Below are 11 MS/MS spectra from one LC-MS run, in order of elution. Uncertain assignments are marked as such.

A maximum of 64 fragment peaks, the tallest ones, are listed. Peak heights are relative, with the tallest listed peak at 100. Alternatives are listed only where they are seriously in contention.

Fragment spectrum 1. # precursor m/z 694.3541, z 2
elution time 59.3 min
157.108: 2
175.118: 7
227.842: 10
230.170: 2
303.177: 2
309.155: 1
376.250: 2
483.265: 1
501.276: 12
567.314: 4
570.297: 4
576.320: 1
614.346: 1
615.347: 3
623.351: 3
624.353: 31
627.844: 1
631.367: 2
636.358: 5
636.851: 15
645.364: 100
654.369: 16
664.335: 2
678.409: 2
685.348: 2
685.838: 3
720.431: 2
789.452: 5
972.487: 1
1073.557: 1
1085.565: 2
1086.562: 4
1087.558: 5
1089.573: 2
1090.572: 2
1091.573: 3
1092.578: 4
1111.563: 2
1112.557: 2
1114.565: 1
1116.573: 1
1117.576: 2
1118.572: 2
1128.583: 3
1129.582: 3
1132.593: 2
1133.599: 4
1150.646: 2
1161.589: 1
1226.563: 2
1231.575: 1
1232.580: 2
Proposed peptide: (tmtpro)-ASTRS(ph)PTQR
Estimated probability: 99%
Modifications: a TMTpro tag on the N-terminus and phosphorylation on S5
Share of listed intensity explained: 48%
Observed mass: 1386.694 Da
Assigned peaks:
parent-H3PO4++ 645.364
y4 501.276
y1 175.118
b5-H3PO4 789.452
y5-H3PO4 570.297
parent-NH3++ 685.838
y2 303.177
b1 376.250
parent-H2O++ 685.348
b4 720.431
y1-H2O 157.108
y4-H2O 483.265

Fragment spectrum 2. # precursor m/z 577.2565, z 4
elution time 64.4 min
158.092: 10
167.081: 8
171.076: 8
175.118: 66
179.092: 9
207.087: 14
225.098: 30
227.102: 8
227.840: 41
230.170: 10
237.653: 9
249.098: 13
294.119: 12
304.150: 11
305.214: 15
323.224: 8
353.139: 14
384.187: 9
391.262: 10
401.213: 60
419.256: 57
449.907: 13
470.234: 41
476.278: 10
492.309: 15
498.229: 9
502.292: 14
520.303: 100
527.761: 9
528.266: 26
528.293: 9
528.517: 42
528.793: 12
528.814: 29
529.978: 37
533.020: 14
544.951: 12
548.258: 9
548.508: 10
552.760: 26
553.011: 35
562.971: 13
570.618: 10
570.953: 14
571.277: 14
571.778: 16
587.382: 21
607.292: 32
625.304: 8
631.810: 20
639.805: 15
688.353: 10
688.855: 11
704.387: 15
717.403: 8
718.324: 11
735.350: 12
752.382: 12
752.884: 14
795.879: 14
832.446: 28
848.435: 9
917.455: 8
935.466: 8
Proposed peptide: (tmtpro)-NTPSQHS(ph)HSIQHS(ph)PER
Estimated probability: 85%
Competing matches: (tmtpro)-NTPSQHSHS(ph)IQHS(ph)PER, probability 15%
Positional isomers that this scan does not fully resolve.
Modifications: a TMTpro tag on the N-terminus, phosphorylation on S7 and phosphorylation on S13
Share of listed intensity explained: 58%
Observed mass: 2304.997 Da
Assigned peaks (top candidate):
b2 520.303
y1 175.118
y3 401.213
b1 419.256
y4-H3PO4 470.234
parent-H3PO4++++ iso1 553.011
y5-H3PO4 607.292
internal-HS 225.098
b5 832.446
parent-H3PO4++++ 552.760
b9-H3PO4++ 631.810
cleaved tag 305.214
b4 704.387
a2 492.309
b11-H3PO4++ iso1 752.884
b2-H2O 502.292
y5++ 353.139
internal-HS-H2O 207.087
b11-H3PO4++ 752.382
y6-H3PO4 735.350
b10-H3PO4++ iso1 688.855
y5-H3PO4++ 304.150
b10-H3PO4++ 688.353
a1 391.262
y1-NH3 158.092
y7-H3PO4 848.435
y3-NH3 384.187
internal-PE 227.102
y8-H3PO4 935.466

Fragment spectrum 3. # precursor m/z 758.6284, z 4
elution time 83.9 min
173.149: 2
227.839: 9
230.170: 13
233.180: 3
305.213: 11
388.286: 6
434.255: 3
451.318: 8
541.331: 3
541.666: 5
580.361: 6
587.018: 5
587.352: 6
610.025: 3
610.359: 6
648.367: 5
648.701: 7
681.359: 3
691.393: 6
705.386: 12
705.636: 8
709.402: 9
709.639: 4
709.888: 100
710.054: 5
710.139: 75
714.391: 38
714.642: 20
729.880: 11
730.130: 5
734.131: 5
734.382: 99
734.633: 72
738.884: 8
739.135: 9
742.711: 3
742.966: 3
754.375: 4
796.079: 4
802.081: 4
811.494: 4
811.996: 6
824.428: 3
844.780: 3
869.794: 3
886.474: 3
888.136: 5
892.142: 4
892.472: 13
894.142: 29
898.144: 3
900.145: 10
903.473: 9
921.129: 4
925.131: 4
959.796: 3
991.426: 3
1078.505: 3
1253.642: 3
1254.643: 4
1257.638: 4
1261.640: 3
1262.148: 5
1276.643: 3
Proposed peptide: (tmtpro)-EK(tmtpro)GEK(tmtpro)HHS(ph)DS(ph)DEEK(tmtpro)
Estimated probability: 90%
Modifications: a TMTpro tag on the N-terminus, a TMTpro tag on K2, a TMTpro tag on K5, phosphorylation on S8, phosphorylation on S10 and a TMTpro tag on K14
Share of listed intensity explained: 12%
Observed mass: 3030.484 Da
Assigned peaks:
cleaved tag 305.213
y3 709.402
y1 451.318
b6++ iso1 811.996
y3-H2O 691.393
y2 580.361
b7+++ iso1 587.352
b7+++ 587.018
b6+++ iso1 541.666
parent-H3PO4++++ 734.131
b6++ 811.494
parent-NH3++++ 754.375
b1 434.255
y4 824.428
y5 991.426
b6+++ 541.331
b5++ 742.966

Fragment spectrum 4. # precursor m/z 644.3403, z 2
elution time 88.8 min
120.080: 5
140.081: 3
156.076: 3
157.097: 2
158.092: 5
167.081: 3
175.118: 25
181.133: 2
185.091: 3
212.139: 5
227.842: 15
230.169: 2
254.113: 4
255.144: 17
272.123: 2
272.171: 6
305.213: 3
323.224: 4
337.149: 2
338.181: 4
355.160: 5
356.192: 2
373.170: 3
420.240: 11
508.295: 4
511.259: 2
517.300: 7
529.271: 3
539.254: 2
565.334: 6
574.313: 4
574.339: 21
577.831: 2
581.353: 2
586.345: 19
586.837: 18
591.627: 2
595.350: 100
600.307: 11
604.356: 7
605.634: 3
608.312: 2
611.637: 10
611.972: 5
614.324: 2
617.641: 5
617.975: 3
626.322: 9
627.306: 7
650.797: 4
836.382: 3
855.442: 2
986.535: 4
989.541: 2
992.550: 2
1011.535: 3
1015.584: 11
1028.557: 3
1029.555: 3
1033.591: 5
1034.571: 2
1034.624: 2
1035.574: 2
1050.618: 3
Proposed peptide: (tmtpro)-LSRGS(ph)IDR
Estimated probability: 75%
Competing matches: (tmtpro)-LS(ph)RGSIDR, probability 15%
Positional isomers that this scan does not fully resolve.
Observed mass: 1286.666 Da
Assigned peaks (top candidate):
parent-H3PO4++ 595.350
y1 175.118
b7-H3PO4 1015.584
y1-NH3 158.092
b7-H3PO4++ 508.295
y5-H3PO4 529.271
cleaved tag 305.213

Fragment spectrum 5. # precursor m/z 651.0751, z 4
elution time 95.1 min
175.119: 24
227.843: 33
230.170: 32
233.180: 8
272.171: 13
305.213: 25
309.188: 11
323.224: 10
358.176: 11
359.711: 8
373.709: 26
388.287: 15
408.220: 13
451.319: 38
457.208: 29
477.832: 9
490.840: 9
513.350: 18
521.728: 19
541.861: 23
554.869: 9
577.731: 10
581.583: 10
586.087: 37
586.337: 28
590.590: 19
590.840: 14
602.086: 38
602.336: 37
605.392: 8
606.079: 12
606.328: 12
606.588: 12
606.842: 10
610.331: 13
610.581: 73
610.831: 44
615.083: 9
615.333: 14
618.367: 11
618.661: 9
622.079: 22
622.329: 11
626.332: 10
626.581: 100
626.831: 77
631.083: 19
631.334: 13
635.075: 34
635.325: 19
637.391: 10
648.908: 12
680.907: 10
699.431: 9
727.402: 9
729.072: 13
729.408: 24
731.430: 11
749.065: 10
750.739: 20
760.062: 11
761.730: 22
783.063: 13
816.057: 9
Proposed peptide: (tmtpro)-S(ph)RSES(ph)ETSTM(ox)AAK(tmtpro)K(tmtpro)
Estimated probability: 50%
Competing matches: (tmtpro)-SRS(ph)ES(ph)ETSTM(ox)AAK(tmtpro)K(tmtpro), probability 50%
Positional isomers that this scan does not fully resolve.
Observed mass: 2600.271 Da
Assigned peaks (top candidate):
parent-H3PO4++++ 626.581
parent-H3PO4++++ iso1 626.831
y1 451.319
parent-CH4SO++++ 635.075
b5-H3PO4++ 457.208
b4-H3PO4++ 373.709
cleaved tag 305.213
parent-CH4SO++++ iso1 635.325
b6-H3PO4++ 521.728
y4++ 513.350
y7-CH4SO++ 648.908
b3++ 358.176
y8++ 731.430
b3-H3PO4++ 309.188
y7++ 680.907
y6++ 637.391
y8-CH4SO++ 699.431
y3++ 477.832
y6-CH4SO++ 605.392

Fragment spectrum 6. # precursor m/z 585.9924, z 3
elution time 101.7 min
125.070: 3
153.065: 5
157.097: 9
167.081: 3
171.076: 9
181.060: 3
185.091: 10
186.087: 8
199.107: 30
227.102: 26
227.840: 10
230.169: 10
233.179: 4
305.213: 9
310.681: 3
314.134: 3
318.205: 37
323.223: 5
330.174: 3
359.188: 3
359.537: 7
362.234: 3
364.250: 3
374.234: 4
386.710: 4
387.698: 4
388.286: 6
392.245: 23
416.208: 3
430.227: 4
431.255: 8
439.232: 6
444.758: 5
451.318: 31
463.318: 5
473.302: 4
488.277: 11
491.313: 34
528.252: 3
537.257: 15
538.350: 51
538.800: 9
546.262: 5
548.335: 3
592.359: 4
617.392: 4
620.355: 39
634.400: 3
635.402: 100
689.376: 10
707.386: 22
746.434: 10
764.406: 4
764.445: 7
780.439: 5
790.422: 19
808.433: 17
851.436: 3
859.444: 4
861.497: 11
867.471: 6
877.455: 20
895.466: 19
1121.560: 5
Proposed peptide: (tmtpro)-SVESTSPEPSK(tmtpro)
Estimated probability: 99%
Modifications: a TMTpro tag on the N-terminus and a TMTpro tag on K11
Share of listed intensity explained: 77%
Observed mass: 1754.955 Da
Assigned peaks:
y3 635.402
y2 538.350
b3 620.355
y3++ 318.205
b2 491.313
y1 451.318
internal-PE-CO 199.107
internal-PE 227.102
b1 392.245
b4 707.386
b6-H2O 877.455
b6 895.466
b5-H2O 790.422
b5 808.433
y5 861.497
b4-H2O 689.376
y4-H2O 746.434
internal-SP 185.091
internal-SP-CO 157.097
cleaved tag 305.213
y5++ 431.255
y4 764.445
a6 867.471
b8 1121.560
a2 463.318
a5 780.439
b2-H2O 473.302
a3 592.359
y3-H2O 617.392
internal-SP-H2O 167.081
a1 364.250
internal-SPE 314.134

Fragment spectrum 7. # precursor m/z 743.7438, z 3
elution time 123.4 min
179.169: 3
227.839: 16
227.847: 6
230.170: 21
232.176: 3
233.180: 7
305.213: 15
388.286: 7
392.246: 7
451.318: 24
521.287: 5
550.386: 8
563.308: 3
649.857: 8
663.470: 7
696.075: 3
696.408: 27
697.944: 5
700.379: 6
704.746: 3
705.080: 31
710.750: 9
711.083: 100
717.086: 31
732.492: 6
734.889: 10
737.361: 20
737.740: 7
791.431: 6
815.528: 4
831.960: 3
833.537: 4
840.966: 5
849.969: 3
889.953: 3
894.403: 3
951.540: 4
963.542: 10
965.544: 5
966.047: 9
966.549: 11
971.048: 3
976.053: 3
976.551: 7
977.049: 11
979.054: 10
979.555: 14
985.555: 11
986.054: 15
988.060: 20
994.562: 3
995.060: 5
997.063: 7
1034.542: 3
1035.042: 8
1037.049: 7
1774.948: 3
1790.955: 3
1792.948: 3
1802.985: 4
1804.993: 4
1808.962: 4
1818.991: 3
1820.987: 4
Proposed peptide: (tmtpro)-SETDK(tmtpro)ETS(ph)LVK(tmtpro)
Estimated probability: 98%
Modifications: a TMTpro tag on the N-terminus, a TMTpro tag on K5, phosphorylation on S8 and a TMTpro tag on K11
Share of listed intensity explained: 40%
Observed mass: 2228.210 Da
Assigned peaks:
parent-H3PO4+++ 711.083
y1 451.318
b4 737.361
cleaved tag 305.213
b8-H3PO4++ 734.889
y2 550.386
b6++ 649.857
parent-H2O+++ 737.740
b1 392.246
y3 663.470
b7++ 700.379
b9-H3PO4++ 791.431
y4-H3PO4 732.492
b2 521.287
y7-H3PO4++ 697.944
b10-H3PO4++ 840.966
y5-H3PO4 833.537
b10++ 889.953

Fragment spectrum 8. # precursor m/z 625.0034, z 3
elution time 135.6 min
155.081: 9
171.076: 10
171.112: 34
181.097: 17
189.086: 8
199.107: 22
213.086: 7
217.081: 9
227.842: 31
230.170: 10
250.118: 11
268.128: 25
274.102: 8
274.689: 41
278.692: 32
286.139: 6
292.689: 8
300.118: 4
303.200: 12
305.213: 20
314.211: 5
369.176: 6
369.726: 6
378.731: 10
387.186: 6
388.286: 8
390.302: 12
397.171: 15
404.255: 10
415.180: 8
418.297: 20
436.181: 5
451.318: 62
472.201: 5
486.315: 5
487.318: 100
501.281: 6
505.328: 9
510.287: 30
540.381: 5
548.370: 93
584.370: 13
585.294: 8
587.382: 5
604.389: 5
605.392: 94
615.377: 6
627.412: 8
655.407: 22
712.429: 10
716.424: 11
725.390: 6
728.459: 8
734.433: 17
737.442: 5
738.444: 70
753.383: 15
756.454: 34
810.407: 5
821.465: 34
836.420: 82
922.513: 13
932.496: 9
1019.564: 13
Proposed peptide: (tmtpro)-LS(ph)PATPTSEGPK(tmtpro)
Estimated probability: 99%
Modifications: a TMTpro tag on the N-terminus, phosphorylation on S2 and a TMTpro tag on K12
Share of listed intensity explained: 75%
Observed mass: 1871.988 Da
Assigned peaks:
b2-H3PO4 487.318
y3 605.392
y2 548.370
b5-H2O 836.420
y1 451.318
y2++ 274.689
y5 821.465
internal-TP-CO 171.112
b5-H3PO4 756.454
y7++ 510.287
internal-PTS-H2O 268.128
internal-TP 199.107
b4-H3PO4 655.407
b1 418.297
cleaved tag 305.213
y4 734.433
internal-TP-H2O 181.097
b4 753.383
b3-H3PO4 584.370
y7 1019.564
y6 922.513
y3++ 303.200
a1 390.302
y4-H2O 716.424
internal-TS-H2O 171.076
internal-SE 217.081
internal-GP 155.081
internal-SEG 274.102
internal-PTSE 415.180
b2 585.294
internal-TS 189.086
internal-PTS 286.139
a4 725.390
internal-TPTS 387.186
y7-H2O++ 501.281
internal-PTSEG 472.201
y3-H2O 587.382

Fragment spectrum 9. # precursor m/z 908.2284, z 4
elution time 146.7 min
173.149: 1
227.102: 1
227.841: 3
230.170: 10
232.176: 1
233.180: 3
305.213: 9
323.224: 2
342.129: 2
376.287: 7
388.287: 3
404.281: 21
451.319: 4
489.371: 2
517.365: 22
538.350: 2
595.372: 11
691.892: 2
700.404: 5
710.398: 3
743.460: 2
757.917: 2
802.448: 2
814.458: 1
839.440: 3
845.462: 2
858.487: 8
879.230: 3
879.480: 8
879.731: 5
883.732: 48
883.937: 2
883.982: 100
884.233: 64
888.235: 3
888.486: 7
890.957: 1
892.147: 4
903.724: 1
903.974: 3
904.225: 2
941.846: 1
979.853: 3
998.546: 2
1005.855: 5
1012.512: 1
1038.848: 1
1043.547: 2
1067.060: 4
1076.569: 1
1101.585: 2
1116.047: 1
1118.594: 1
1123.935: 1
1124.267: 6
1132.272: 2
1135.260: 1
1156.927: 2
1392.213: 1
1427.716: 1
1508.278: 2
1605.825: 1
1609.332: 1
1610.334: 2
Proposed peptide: (tmtpro)-VIPEDAS(ph)ESEEK(tmtpro)LDQK(tmtpro)EDGSK(tmtpro)
Estimated probability: 65%
Competing matches: (tmtpro)-VIPEDASES(ph)EEK(tmtpro)LDQK(tmtpro)EDGSK(tmtpro), probability 35%
Positional isomers that this scan does not fully resolve.
Observed mass: 3628.884 Da
Assigned peaks (top candidate):
parent-H3PO4++++ iso1 883.982
parent-H3PO4++++ iso2 884.233
parent-H3PO4++++ 883.732
b2 517.365
b1 404.281
y3 595.372
cleaved tag 305.213
b5 858.487
a1 376.287
y7++ 700.404
y1 451.319
b14-H3PO4++ 1067.060
y4 710.398
y5 839.440
parent-NH3++++ 903.974
b4 743.460
y19-H3PO4++ 1508.278
internal-PED 342.129
a2 489.371
parent-NH3++++ iso1 904.225
b7-H3PO4 998.546
y8++ 757.917
y7-NH3++ 691.892
y2 538.350
y14+++ 845.462
y13+++ 802.448
y9++ 814.458
parent-H2O++++ 903.724
b18+++ 1012.512
b14++ 1116.047

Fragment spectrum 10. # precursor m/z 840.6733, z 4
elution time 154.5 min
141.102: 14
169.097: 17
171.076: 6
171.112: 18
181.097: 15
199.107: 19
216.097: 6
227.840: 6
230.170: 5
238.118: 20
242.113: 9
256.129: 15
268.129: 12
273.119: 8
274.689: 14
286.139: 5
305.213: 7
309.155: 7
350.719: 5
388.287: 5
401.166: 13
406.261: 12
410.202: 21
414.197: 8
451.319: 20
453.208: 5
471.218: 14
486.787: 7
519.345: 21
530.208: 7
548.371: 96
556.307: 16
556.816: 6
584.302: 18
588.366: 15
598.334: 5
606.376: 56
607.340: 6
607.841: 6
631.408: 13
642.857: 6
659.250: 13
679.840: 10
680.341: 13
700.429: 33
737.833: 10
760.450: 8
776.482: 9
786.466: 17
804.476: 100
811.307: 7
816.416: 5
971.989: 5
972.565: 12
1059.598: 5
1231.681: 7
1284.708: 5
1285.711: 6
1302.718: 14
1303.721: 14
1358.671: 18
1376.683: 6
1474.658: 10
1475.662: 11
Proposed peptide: (tmtpro)-TLSPTPASATAPTSQGIPTSDEEST(ph)PK(tmtpro)
Estimated probability: 95%
Modifications: a TMTpro tag on the N-terminus, phosphorylation on T25 and a TMTpro tag on K27
Share of listed intensity explained: 77%
Observed mass: 3358.664 Da
Assigned peaks:
b5 804.476
y2 548.371
b3 606.376
b2 519.345
y1 451.319
internal-PAS-H2O 238.118
internal-PT 199.107
internal-PTSQGI 584.302
internal-GI 171.112
internal-PA 169.097
b5-H2O 786.466
internal-PAS 256.129
internal-PT-H2O 181.097
b3-H2O 588.366
b11 iso1 1303.721
internal-PA-CO 141.102
y2++ 274.689
b11 1302.718
internal-PTSQG 471.218
internal-PTSD 401.166
y3-H3PO4 631.408
internal-PTSDEE 659.250
internal-SPT-H2O 268.129
b1 406.261
b7 972.565
y10 iso1 1475.662
y10++ 737.833
y10 1474.658
a5 776.482
internal-PTSQ 414.197
internal-SQG 273.119
internal-PTSDE 530.208
cleaved tag 305.213
b10 1231.681
b11-H2O iso1 1285.711
internal-SQ 216.097
y10-H3PO4 1376.683
b11-H2O 1284.708
b8 1059.598
y4 816.416
internal-SPT 286.139

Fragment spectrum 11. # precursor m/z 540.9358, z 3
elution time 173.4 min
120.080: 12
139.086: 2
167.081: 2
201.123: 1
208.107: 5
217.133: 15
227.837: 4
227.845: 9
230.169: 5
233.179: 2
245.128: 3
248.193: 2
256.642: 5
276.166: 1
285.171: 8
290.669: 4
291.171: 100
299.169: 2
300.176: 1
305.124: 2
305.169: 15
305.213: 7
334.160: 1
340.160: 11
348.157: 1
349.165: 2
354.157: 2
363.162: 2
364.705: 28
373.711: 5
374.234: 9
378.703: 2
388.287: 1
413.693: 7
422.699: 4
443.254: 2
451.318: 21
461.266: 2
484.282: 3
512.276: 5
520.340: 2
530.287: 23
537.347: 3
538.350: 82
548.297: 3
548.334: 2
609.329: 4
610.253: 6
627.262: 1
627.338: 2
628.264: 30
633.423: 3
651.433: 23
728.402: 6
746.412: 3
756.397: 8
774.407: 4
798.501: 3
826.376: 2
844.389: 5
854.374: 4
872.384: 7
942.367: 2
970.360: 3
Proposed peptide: (tmtpro)-S(ph)SS(ph)PFLSK(tmtpro)
Estimated probability: 70%
Competing matches: (tmtpro)-SS(ph)S(ph)PFLSK(tmtpro), probability 25%
Positional isomers that this scan does not fully resolve.
Observed mass: 1619.786 Da
Assigned peaks (top candidate):
y2 538.350
b3-H3PO4 628.264
y3 651.433
y1 451.318
imm F 120.080
cleaved tag 305.213
b5-H3PO4 872.384
y4 798.501
b5 970.360
y3-H2O 633.423
a5 942.367
b2-H3PO4 461.266
y2-H2O 520.340

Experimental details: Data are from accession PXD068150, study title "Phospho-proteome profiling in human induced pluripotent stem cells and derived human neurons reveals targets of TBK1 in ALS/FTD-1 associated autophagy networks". The origin of the sample is Homo sapiens. Experimental condition: method: TMTpro 18-plex, Orbitrap HCD MS2. The peptides come from proteins digested with trypsin. Fragment ions were generated by HCD.